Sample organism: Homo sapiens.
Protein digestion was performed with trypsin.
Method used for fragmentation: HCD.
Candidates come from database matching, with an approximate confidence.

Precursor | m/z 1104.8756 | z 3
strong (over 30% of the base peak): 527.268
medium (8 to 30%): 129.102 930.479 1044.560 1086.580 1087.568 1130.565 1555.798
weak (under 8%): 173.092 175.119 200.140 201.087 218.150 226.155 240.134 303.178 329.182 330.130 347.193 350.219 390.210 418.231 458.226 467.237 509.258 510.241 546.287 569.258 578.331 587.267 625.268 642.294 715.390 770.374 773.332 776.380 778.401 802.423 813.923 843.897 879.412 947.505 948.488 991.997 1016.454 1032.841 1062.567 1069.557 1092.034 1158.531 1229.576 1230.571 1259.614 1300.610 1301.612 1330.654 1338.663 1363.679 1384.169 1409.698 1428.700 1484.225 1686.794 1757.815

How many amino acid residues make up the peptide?
The peptide has 32 residues.

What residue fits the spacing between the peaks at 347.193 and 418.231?
It works out to 71.038, which fits alanine (A) (residue mass 71.037).

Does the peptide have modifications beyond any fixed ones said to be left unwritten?
None to report.

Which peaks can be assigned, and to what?
* 218.150 = y2 +AK
* 347.193 = y3 +E
* 418.231 = y4 +A
* 546.287 = y6 +GA
* 776.380 = y8 +TE
* 1130.565 = y11 +PEK
* 1259.614 = y12 +E
* 1330.654 = y13 +A
* 1555.798 = y15 +PK
* 778.401 = y15++
* 813.923 = y16++ +A
* 1363.679 = y27++
* 201.087 = b2 +AE
* 330.130 = b3 +E
* 458.226 = b4 +K
* 587.267 = b5 +E
* 773.332 = b7 +GE
* 1016.454 = b9 +KD
* 1158.531 = b11 +AA
* 1229.576 = b12 +A
* 1300.610 = b13 +A
* 1428.700 = b14 +K
* 1686.794 = b16 +EE
* 843.897 = b16++
* 1757.815 = b17 +A
* 879.412 = b17++
* 991.997 = b19++ +PK
* 1092.034 = b21++ +AE
* 1384.169 = b26++
* 129.102 = y1-H2O
* 200.140 = y2-H2O
* 329.182 = y3-H2O
* 569.258 = b5-H2O
* 642.294 = b13-NH3++
* 770.374 = b15-H2O++
* 173.092 = a2
* 1230.571 = b12 M+1
* 1301.612 = b13 M+1

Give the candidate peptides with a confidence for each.
  AEEKEGEKDAAAAKEEAPKAEPEKTEGAAEAK, 99%

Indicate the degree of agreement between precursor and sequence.
Calculated m/z: 1104.8741; error: +1.4 ppm.

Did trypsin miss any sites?
No cut occurred after K4, K8, K14, K19 and K24, so the count is 5.